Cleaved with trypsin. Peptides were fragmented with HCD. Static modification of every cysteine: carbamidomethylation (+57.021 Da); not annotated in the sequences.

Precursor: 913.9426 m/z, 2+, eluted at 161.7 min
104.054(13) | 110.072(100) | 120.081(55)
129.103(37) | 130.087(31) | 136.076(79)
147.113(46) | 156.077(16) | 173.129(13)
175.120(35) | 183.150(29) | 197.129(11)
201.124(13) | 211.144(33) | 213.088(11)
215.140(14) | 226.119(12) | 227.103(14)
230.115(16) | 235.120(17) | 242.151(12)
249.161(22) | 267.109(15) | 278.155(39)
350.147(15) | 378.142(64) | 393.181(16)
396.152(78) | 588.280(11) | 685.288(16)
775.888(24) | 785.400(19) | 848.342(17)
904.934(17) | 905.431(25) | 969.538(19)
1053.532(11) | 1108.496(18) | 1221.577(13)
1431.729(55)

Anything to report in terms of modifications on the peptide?
None.

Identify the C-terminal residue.
Lysine [K].

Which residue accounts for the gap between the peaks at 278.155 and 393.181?
gap=115.026; residue=aspartate (D); residue mass=115.027

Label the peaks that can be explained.
| m/z | ion |
|---|---|
| 147.113 | y1 +K |
| 278.155 | y2 +M |
| 393.181 | y3 +D |
| 685.288 | y5 +YE |
| 848.342 | y6 +Y |
| 1108.496 | y8 +FL |
| 1221.577 | y9 +L |
| 1431.729 | y11 +PI |
| 396.152 | b3 +EEH |
| 129.103 | y1-18 |
| 130.087 | y1-17 |
| 775.888 | y12-18^2 |
| 378.142 | b3-18 |
| 588.280 | b5-18 |
| 904.934 | precursor-18^2 |
| 905.431 | precursor-17^2 |
| 183.150 | internal-PI-28 |
| 211.144 | internal-PI |
| 235.120 | internal-HP |
| 267.109 | internal-EH |
| 104.054 | imm M |
| 110.072 | imm H |
| 120.081 | imm F |
| 136.076 | imm Y |

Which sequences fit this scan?
EEHPILFLYYEDMK
ID confidence: secure

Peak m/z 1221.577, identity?
Assignment for m/z 1221.577: y9, i.e. the last 9 residues (LFLYYEDMK), charge 1+.